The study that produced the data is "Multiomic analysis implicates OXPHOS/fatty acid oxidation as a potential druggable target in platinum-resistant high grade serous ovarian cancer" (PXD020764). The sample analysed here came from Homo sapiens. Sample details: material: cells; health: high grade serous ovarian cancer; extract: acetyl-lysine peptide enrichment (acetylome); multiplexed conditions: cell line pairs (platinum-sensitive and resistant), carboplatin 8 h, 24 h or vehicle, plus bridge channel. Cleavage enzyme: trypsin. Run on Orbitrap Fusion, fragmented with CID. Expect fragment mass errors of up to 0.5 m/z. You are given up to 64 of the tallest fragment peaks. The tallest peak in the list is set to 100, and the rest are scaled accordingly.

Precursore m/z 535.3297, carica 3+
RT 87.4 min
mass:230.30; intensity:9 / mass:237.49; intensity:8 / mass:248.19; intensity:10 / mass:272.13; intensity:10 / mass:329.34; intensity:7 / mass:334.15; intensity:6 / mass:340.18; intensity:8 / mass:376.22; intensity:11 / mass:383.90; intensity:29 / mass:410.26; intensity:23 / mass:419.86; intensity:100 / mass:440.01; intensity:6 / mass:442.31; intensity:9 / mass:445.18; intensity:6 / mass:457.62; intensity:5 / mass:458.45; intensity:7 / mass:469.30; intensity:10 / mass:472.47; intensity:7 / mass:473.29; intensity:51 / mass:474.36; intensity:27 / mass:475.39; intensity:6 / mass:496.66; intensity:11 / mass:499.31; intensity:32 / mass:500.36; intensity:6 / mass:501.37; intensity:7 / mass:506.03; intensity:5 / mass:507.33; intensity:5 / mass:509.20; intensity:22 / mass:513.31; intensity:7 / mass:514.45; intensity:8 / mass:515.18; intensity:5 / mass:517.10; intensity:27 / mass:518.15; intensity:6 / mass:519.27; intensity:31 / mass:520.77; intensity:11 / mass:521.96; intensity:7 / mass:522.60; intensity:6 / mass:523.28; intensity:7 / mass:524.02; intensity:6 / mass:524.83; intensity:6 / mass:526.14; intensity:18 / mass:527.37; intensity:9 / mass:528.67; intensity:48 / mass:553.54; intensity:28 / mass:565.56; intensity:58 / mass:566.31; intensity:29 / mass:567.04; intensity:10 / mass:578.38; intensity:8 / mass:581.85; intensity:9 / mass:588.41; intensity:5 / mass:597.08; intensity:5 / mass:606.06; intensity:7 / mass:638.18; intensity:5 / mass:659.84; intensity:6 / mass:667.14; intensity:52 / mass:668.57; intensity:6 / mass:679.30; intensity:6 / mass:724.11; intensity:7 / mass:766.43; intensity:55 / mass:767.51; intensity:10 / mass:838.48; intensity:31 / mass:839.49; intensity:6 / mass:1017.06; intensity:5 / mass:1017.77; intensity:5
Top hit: [+229.1629]-GAPVIVPELGK[+42.0106]PR - confident
Mods: a TMT 6/10/11-plex tag on the N-terminus and acetylation on K11; Elemental formula: C71[13C]4H127N18[15N]O19; Error: +0.8 ppm; Share of listed intensity explained: 45%; Bonds covered: 7 of 12; Protein: Nuclear receptor corepressor 2 (NCOR2, Q9Y618); Location: 1525-1537; Organism: Homo sapiens; Precursor neutral mass: 1602.967 Da
Assigned peaks: y7^2 = 419.86, b6 = 766.43, b11^2 = 667.14, y4 = 499.31, y7 = 838.48, y10-H2O^2 = 566.31, b6^2 or y10^3 = 383.90, b9^2 = 553.54, y9^2 = 526.14, b8^2 = 496.66, b6 M+1 = 767.51, y2 = 272.13, y8^2 = 469.30, y3 = 442.31, b10^2 = 581.85, b2-H2O = 340.18, y7 M+1 = 839.49, y4 M+1 = 500.36